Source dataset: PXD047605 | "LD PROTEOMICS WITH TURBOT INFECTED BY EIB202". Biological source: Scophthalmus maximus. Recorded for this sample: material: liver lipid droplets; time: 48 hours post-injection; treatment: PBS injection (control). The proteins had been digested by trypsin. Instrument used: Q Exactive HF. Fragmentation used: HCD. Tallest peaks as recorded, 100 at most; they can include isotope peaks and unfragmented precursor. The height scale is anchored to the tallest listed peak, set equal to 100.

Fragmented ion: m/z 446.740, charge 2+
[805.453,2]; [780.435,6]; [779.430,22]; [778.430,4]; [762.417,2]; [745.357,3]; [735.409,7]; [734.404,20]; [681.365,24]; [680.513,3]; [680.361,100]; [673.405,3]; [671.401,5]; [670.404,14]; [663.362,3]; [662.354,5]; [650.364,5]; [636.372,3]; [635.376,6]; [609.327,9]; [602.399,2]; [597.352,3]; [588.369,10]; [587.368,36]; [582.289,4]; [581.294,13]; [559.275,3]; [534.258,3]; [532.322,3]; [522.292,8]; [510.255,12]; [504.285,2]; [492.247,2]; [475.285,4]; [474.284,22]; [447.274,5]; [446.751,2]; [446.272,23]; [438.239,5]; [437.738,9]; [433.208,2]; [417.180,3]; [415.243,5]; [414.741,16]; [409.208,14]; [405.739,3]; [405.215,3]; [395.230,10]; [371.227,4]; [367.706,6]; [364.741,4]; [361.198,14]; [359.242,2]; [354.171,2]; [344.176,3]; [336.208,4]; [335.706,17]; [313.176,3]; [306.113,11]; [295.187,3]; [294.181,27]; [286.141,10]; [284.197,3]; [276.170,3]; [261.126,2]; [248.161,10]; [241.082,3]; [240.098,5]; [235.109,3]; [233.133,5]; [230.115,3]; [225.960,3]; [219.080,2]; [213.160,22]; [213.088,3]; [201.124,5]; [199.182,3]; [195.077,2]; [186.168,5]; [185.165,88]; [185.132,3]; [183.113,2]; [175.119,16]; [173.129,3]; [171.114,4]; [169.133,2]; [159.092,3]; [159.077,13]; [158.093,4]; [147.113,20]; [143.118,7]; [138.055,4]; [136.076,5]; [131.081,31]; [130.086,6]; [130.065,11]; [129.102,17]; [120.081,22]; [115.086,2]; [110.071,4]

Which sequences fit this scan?
SAM[+15.9949]LLWR
Posterior probability: 99%
Alternative assignments: n/a

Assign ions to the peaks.
y1 (175.119); y2 (361.198); y3 (474.284); y4 (587.368); y5 (734.404); y5^2+ (367.706); b2 (159.077); b3 (306.113); y1-17 (158.093); y2-17 (344.176); y5-64 (670.404); y5-64^2+ (335.706); a2 (131.081); prec-64^2+ (414.741); prec-18^2+ (437.738); immonium W (159.092); y5-64^2+ iso1 (336.208); prec-64^2+ iso1 (415.243); prec-18^2+ iso1 (438.239); y3 iso1 (475.285); y4 iso1 (588.369); y5-64 iso1 (671.401); y5 iso1 (735.409)

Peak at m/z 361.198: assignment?
m/z: 361.198 | Ion: y2 | Description: the last 2 residues (WR), charge 1+

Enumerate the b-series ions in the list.
b2 and b3.

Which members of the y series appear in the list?
y1, y2, y3, y4 and y5.